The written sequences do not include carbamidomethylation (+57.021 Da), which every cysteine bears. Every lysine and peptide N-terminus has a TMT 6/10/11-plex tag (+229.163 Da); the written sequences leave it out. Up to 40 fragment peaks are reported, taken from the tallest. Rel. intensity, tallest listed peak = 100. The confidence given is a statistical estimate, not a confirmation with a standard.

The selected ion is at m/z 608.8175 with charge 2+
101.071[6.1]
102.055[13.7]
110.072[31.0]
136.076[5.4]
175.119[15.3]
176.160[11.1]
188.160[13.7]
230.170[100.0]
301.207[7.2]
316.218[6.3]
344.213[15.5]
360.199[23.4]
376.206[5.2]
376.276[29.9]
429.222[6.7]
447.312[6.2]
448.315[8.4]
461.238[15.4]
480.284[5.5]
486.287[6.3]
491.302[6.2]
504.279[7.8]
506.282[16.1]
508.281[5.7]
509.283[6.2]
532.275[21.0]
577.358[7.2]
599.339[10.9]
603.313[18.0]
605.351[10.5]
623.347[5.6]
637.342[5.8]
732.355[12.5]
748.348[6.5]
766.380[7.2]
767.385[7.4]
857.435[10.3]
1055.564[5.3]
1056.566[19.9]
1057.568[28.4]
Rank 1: FEVHDANR 95%
Modifications: only the fixed ones
Theoretical neutral mass: 1215.6199 Da
Cleavages seen: 4 of 7
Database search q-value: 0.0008
Stretches of unproven order: F1-E2, H4-D5, A6-N7
Annotation: 230.170 = intact tag | 110.072 = imm. H | 360.199 = y3 | 506.282 = b2 | 175.119 = y1 | 102.055 = imm. E | 605.351 = b3 | 857.435 = b5 | 577.358 = a3 | 429.222 = b5++

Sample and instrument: Organism: Canis lupus familiaris. Sample conditions: material: blood plasma. Digest: trypsin. Acquired on Q Exactive Plus.